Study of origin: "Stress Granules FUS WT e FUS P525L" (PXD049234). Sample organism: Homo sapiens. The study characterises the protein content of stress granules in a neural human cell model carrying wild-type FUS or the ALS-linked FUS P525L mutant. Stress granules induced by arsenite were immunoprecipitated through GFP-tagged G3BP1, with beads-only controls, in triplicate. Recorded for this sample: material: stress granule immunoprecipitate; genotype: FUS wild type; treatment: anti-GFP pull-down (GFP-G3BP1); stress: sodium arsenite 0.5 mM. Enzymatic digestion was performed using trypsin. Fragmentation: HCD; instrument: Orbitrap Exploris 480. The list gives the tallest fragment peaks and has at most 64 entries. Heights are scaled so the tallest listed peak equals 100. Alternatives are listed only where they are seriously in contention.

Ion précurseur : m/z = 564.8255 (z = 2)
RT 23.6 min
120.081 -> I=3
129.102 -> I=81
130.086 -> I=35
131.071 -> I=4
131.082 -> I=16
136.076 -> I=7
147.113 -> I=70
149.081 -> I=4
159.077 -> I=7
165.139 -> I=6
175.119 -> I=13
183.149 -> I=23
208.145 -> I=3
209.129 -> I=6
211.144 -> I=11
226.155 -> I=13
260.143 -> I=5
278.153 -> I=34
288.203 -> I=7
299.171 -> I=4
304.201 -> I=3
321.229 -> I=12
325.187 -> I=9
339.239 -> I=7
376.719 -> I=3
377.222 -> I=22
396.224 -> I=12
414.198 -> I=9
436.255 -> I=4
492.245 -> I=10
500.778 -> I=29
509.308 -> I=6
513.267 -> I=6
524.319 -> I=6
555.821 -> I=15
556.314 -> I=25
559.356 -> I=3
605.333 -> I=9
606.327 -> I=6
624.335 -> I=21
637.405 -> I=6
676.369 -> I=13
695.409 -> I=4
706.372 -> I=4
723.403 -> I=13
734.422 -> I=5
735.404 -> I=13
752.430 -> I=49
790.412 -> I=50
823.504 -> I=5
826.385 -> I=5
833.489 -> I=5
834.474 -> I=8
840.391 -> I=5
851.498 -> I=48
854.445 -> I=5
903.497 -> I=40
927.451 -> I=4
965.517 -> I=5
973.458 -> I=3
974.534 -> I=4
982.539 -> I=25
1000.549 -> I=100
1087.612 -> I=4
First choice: KPLNALDVMK, almost certain
Error: -0.7 ppm; Matched intensity: 86%; Backbone bonds with an ion: 9 of 9; Protein match: Synaptopodin-2 (SYNPO2, Q9UMS6); Species: Homo sapiens; Precursor neutral mass: 1127.636 Da
What each peak is: 147.113 is y1+; 278.153 is y2+; 377.222 is y3+; 492.245 is y4+; 605.333 is y5+; 676.369 is y6+; 790.412 is y7+; 903.497 is y8+; 1000.549 is y9+; 500.778 is y9++; 226.155 is b2+; 339.239 is b3+; 524.319 is b5+; 637.405 is b6+; 752.430 is b7+; 376.719 is b7++; 851.498 is b8+; 982.539 is b9+; 129.102 is y1-H2O+; 130.086 is y1-NH3+; 260.143 is y2-H2O+; 208.145 is b2-H2O+; 209.129 is b2-NH3+; 321.229 is b3-H2O+; 436.255 is b4-NH3+; 734.422 is b7-H2O+; 735.404 is b7-NH3+; 833.489 is b8-H2O+; 834.474 is b8-NH3+; 965.517 is b9-NH3+; 823.504 is a8+; 555.821 is precursor-H2O++; 556.314 is precursor-NH3++; 183.149 is PL-CO internal; 211.144 is PL internal; 299.171 is LNA internal; 325.187 is PLN internal; 396.224 is PLNA internal; 414.198 is NALD internal; 509.308 is PLNAL internal; 624.335 is PLNALD internal